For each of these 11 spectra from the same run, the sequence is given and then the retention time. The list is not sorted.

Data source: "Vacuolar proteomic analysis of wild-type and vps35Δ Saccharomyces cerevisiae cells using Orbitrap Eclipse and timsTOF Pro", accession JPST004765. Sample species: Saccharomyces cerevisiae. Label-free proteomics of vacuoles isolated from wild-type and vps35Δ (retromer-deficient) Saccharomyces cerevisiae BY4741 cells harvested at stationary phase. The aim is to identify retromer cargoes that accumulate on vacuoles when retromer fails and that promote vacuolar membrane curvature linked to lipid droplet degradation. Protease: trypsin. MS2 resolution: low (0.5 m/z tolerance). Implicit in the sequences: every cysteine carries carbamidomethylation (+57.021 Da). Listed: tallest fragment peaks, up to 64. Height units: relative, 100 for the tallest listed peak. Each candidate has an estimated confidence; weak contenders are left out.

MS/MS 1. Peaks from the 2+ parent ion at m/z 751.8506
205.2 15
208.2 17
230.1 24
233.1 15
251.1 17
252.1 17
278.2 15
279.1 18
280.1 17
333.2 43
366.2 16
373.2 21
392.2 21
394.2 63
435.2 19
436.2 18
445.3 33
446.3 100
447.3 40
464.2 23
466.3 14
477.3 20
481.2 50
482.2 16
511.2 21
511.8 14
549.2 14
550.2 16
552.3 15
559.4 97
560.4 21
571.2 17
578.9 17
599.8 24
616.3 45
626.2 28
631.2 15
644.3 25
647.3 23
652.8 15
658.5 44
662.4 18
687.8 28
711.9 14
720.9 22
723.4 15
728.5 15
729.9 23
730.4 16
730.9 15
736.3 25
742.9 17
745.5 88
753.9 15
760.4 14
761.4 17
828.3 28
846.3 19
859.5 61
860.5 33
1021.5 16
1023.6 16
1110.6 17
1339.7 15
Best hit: YDDSYNSVLLEGK
Conf.: 0.99
Other candidates: none
Explained peaks: y3 (333.2); y4 (446.3); y5 (559.4); y6 (658.5); y7 (745.5); y8 (859.5); y9++ (511.8); y12 (1339.7); b2 (279.1); b3 (394.2); b4 (481.2); b5 (644.3); y7-NH3 (728.5); b5-H2O (626.2); b7-NH3 (828.3); a2 (251.1); a3 (366.2); a5 (616.3); parent-H2O++ (742.9); y4 isotope (447.3); b4 isotope (482.2); y5 isotope (560.4); y8 isotope (860.5)
Retention time: 15.8 min

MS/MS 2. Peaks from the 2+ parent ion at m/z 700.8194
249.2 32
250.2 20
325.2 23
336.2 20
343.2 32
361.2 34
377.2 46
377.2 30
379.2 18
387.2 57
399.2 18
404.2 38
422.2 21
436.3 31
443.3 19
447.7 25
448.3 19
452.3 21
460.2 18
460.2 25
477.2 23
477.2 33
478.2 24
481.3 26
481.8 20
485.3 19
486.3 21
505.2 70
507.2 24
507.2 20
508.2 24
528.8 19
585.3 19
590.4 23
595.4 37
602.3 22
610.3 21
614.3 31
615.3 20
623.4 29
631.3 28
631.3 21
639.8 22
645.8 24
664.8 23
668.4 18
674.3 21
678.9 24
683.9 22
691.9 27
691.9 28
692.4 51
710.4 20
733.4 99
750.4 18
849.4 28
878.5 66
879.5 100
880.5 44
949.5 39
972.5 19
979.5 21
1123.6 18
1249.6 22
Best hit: YNGSTPADAFETK
Conf.: 0.99
Other candidates: none
Explained peaks: y3 (377.2); y5 (595.4); y6 (710.4); y8 (878.5); y9 (979.5); y11 (1123.6); b4 (422.2); y4-NH3 (507.2); b4-H2O (404.2); b5-H2O (505.2); b6-H2O (602.3); b7-NH3 (674.3); parent-H2O++ (691.9)
Retention time: 12.3 min

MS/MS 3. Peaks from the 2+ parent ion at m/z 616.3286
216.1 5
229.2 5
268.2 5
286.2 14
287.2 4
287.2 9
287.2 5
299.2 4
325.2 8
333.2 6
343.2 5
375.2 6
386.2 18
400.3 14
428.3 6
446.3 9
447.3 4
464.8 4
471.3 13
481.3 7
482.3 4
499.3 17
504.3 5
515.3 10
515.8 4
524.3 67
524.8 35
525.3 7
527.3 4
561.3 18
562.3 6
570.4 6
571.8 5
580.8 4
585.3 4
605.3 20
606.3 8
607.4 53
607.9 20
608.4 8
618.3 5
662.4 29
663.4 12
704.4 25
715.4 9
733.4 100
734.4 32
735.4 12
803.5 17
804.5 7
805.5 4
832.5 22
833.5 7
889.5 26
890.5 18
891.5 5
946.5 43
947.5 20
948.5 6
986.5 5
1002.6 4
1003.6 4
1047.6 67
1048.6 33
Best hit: AITGGVATDIADK
Conf.: 0.99
Other candidates: none
Explained peaks: y3 (333.2); y4 (446.3); y5 (561.3); y6 (662.4); y7 (733.4); y8 (832.5); y9 (889.5); y10 (946.5); y11 (1047.6); y11++ (524.3); y12++ (580.8); b3 (286.2); b4 (343.2); b5 (400.3); b6 (499.3); b7 (570.4); y4-H2O (428.3); y7-H2O (715.4); y11-H2O++ (515.3); b3-H2O (268.2); b4-H2O (325.2); b6-H2O (481.3); a6 (471.3); parent-H2O++ (607.4); y5 isotope (562.3); y6 isotope (663.4); y7 isotope (734.4); y8 isotope (833.5); y9 isotope (890.5); y10 isotope (947.5); y11 isotope (1048.6)
Retention time: 12.7 min

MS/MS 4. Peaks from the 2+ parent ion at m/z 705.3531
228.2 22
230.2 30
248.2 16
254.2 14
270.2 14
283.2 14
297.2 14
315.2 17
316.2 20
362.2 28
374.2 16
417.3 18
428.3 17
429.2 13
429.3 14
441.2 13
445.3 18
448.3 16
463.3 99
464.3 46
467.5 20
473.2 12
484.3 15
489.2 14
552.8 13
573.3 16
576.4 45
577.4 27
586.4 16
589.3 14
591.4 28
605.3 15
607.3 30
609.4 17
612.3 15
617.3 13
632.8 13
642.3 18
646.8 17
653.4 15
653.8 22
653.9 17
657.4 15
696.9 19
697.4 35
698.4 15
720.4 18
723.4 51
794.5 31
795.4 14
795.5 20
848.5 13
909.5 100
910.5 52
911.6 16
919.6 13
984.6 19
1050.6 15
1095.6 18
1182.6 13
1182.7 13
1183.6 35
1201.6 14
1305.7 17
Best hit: NLSWDAFITNTK
Conf.: 0.99
Other candidates: none
Explained peaks: y2 (248.2); y3 (362.2); y4 (463.3); y5 (576.4); y6 (723.4); y7 (794.5); y8 (909.5); y9 (1095.6); y10 (1182.7); b2 (228.2); b3 (315.2); y2-H2O (230.2); y4-H2O (445.3); b3-H2O (297.2); b4-NH3 (484.3); a4 (473.2); y7 isotope (795.4); y8 isotope (910.5)
Retention time: 21.1 min

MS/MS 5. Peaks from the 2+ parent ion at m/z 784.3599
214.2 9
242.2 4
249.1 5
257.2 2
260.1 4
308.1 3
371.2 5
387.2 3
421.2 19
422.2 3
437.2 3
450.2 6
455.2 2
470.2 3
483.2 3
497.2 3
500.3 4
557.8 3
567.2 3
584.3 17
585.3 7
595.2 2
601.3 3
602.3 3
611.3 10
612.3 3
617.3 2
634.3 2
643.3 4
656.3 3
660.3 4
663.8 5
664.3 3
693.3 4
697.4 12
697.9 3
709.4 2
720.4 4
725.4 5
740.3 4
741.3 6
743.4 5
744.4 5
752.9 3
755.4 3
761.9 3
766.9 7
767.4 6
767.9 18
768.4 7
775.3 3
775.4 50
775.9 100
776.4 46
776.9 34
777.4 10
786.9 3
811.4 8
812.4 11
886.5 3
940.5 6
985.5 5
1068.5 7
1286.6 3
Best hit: QIEEQENLYHQH
Conf.: 0.99
Other candidates: none
Explained peaks: y3 (421.2); y4 (584.3); y5 (697.4); y6 (811.4); y7 (940.5); y8 (1068.5); y10++ (663.8); y11++ (720.4); b2 (242.2); b3 (371.2); b4 (500.3); y4-NH3 (567.2); b4-NH3 (483.2); b5-NH3 (611.3); b6-NH3 (740.3); a2 (214.2); parent-H2O++ (775.4); y3 isotope (422.2); y4 isotope (585.3); b5-NH3 isotope (612.3)
Retention time: 9.3 min

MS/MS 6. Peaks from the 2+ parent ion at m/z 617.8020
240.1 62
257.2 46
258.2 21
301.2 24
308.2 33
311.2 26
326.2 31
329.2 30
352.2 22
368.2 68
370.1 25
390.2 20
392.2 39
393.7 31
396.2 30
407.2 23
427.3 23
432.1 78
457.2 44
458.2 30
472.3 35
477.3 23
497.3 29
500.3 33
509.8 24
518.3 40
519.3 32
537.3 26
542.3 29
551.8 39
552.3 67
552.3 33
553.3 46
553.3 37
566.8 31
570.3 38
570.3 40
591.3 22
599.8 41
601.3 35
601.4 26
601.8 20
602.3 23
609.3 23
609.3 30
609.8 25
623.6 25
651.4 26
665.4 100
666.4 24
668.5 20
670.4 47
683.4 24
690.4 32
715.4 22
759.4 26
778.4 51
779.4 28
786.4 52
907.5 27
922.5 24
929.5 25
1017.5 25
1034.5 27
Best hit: AEQQLIEM[Oxidation]EK
Conf.: 0.99
Other candidates: none
Explained peaks: y4 (552.3); y5 (665.4); y6 (778.4); y8 (1034.5); b3 (329.2); b4 (457.2); b5 (570.3); b6 (683.4); y8-NH3 (1017.5); b3-H2O (311.2); a3 (301.2); a5 (542.3); y6 isotope (779.4)
Retention time: 9.9 min

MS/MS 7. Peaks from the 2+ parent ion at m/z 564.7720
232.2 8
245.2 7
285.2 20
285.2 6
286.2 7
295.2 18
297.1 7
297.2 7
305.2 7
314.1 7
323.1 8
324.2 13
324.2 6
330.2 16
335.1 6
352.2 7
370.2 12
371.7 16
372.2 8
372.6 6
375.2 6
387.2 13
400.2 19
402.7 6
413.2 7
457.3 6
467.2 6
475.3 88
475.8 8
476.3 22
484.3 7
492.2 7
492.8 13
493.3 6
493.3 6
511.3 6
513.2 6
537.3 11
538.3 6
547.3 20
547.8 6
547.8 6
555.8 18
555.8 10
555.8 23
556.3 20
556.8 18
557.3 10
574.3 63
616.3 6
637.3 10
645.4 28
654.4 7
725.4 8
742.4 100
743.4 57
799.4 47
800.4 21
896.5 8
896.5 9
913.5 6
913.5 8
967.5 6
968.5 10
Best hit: GSANGPAVNEGR
Conf.: 0.99
Other candidates: none
Explained peaks: y2 (232.2); y4 (475.3); y5 (574.3); y6 (645.4); y7 (742.4); y7++ (371.7); y8 (799.4); y8++ (400.2); y9 (913.5); y10++ (492.8); b4 (330.2); b5 (387.2); b6 (484.3); b8 (654.4); y7-NH3 (725.4); y9-NH3 (896.5); y10-NH3 (967.5); b5-NH3 (370.2); b6-NH3 (467.2); b7-H2O (537.3); b8-NH3 (637.3); parent-H2O++ (555.8); y7 isotope (743.4); y8 isotope (800.4)
Retention time: 6.7 min

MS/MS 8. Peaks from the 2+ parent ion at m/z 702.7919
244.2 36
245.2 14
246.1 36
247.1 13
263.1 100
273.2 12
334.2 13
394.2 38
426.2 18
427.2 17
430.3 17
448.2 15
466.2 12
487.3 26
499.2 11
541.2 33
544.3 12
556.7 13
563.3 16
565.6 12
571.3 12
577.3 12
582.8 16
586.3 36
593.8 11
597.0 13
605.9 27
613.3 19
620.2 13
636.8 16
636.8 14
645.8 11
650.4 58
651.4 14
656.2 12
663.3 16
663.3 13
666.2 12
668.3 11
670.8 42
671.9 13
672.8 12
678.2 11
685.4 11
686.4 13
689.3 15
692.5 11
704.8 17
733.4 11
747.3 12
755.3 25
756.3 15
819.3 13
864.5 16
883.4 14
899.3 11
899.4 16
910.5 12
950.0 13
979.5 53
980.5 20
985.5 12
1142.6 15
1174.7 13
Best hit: DM[Oxidation]YDDVYGWPK
Conf.: 0.99
Other candidates: none
Explained peaks: y2 (244.2); y3 (430.3); y4 (487.3); y5 (650.4); y7 (864.5); y8 (979.5); y9 (1142.6); b2 (263.1); b3 (426.2); b4 (541.2); b5 (656.2); b6 (755.3); y5 isotope (651.4); b6 isotope (756.3); y8 isotope (980.5)
Retention time: 16.8 min

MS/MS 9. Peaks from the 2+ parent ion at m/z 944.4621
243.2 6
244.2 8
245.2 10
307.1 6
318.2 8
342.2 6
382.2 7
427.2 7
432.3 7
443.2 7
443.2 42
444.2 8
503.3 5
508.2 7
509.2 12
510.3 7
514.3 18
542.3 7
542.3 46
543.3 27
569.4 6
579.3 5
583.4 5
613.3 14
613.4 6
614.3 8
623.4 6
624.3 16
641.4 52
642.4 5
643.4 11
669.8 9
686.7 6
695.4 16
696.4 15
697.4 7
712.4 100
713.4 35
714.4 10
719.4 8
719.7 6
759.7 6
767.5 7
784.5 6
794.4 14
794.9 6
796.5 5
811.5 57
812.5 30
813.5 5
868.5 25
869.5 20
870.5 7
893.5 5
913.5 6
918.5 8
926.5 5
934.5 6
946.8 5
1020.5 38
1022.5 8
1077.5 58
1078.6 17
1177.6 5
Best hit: NQAEVVAVGPGFTDANGNK
Conf.: 0.99
Other candidates: none
Explained peaks: y3 (318.2); y4 (432.3); y5 (503.3); y7 (719.4); y10 (1020.5); y11 (1077.5); b4 (443.2); b5 (542.3); b6 (641.4); b7 (712.4); b8 (811.5); b9 (868.5); b11 (1022.5); y2-NH3 (244.2); b6-H2O (623.4); b6-NH3 (624.3); b7-NH3 (695.4); b8-NH3 (794.4); a5 (514.3); a6 (613.3); b4 isotope (444.2); b6 isotope (642.4); b7 isotope (713.4); b8 isotope (812.5); y11 isotope (1078.6)
Retention time: 15.0 min

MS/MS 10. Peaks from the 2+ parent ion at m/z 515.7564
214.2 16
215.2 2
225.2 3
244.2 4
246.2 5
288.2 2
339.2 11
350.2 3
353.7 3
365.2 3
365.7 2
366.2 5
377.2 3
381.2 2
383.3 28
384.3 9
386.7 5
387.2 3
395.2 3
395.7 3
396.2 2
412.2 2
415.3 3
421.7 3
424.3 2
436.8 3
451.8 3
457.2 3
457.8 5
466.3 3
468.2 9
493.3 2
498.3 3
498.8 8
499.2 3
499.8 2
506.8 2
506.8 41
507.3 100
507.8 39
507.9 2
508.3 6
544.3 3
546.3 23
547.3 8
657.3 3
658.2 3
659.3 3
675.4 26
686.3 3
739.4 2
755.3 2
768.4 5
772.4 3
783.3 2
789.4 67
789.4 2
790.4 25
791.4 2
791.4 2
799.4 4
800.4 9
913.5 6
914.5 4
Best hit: QINEYHAR
Conf.: 0.99
Other candidates: none
Explained peaks: y2 (246.2); y3 (383.3); y4 (546.3); y5 (675.4); y6 (789.4); y3-NH3 (366.2); y5-H2O (657.3); y6-NH3 (772.4); b2-NH3 (225.2); b3-NH3 (339.2); b4-NH3 (468.2); b6-NH3 (768.4); a2 (214.2); a4 (457.2); parent-H2O++ (506.8); y3 isotope (384.3); y4 isotope (547.3)
Retention time: 6.6 min

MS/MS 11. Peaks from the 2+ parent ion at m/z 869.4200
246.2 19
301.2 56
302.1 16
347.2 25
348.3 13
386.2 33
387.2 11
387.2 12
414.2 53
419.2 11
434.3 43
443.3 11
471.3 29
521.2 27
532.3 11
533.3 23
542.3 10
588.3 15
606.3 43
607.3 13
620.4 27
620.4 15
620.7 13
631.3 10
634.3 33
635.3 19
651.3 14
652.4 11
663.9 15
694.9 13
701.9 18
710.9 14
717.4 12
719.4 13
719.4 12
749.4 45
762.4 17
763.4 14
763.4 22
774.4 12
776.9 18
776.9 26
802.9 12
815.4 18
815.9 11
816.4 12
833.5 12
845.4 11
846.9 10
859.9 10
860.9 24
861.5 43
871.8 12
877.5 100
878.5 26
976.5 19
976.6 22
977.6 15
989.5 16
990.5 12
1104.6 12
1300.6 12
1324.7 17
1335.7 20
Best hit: GENIGYQVQESVSTAR
Conf.: 0.99
Other candidates: none
Explained peaks: y2 (246.2); y3 (347.2); y4 (434.3); y5 (533.3); y6 (620.4); y7 (749.4); y8 (877.5); y9 (976.6); y10 (1104.6); y12 (1324.7); y13++ (719.4); b3 (301.2); b4 (414.2); b5 (471.3); b6 (634.3); b7 (762.4); b8 (861.5); b9 (989.5); a4 (386.2); a5 (443.3); a6 (606.3); a8 (833.5); y8 isotope (878.5); y9 isotope (977.6); b9 isotope (990.5)
Retention time: 13.7 min